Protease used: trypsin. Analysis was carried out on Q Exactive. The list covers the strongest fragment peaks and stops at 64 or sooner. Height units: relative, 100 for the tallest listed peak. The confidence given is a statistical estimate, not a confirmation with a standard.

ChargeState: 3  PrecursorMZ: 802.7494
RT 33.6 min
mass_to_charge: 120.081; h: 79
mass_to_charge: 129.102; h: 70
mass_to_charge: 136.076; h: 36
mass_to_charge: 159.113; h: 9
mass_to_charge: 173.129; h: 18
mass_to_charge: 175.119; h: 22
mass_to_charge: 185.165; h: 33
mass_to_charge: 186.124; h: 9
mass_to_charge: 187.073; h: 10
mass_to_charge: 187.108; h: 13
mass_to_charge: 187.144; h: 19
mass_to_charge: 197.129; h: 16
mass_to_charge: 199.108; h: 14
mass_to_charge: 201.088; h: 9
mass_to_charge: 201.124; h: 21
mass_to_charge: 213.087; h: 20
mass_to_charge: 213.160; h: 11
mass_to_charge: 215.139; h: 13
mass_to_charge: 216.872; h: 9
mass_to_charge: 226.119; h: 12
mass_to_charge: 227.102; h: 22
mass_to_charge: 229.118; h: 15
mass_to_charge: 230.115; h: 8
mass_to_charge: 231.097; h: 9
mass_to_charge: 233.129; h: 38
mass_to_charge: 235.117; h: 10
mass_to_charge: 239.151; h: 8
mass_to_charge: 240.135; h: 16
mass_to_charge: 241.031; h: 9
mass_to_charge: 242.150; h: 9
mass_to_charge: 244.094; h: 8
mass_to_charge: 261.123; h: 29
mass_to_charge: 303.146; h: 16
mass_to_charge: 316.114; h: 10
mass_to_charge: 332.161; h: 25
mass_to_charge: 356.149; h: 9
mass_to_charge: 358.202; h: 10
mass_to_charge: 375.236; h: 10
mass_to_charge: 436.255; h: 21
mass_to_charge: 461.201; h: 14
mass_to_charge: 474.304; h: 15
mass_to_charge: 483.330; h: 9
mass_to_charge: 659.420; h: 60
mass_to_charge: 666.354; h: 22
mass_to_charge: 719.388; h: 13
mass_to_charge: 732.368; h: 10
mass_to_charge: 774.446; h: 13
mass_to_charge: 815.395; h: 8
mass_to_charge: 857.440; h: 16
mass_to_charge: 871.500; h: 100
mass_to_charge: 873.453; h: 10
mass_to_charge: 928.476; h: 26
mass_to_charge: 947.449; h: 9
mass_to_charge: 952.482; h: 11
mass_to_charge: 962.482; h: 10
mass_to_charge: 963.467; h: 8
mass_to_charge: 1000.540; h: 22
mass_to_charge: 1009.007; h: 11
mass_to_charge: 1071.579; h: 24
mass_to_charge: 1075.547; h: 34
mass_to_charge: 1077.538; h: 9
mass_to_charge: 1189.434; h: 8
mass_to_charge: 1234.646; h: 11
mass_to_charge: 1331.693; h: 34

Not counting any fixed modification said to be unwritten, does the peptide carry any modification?
No reportable modification.

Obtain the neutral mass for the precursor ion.
The m/z less the proton mass (1.00728), all multiplied by 3, is 2405.226 Da.

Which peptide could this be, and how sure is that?
1. KQLIDSGDAFPYAEPDGKVISR (99%)

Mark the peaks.
175.12 -> y1; 375.24 -> y3; 474.30 -> y4; 659.42 -> y6; 774.45 -> y7; 871.50 -> y8; 436.26 -> y8 2+; 1000.54 -> y9; 1071.58 -> y10; 1234.65 -> y11; 1331.69 -> y12; 666.35 -> y12 2+; 483.33 -> b4; 857.44 -> b8; 928.48 -> b9; 1075.55 -> b10; 239.15 -> b2-H2O; 240.14 -> b2-NH3; 120.08 -> b2-H2O 2+; 173.13 -> int. IS-CO; 185.17 -> int. VI-CO; 186.12 -> int. GK; 187.07 -> int. DA; 199.11 -> int. EP-CO; 201.09 -> int. AE; 201.12 -> int. IS; 213.09 -> int. PD; 213.16 -> int. VI; 227.10 -> int. EP; 229.12 -> int. ID; 233.13 -> int. PY-CO; 242.15 -> int. QL; 244.09 -> int. GDA; 261.12 -> int. PY; 332.16 -> int. PYA; 461.20 -> int. PYAE; 136.08 -> immonium Y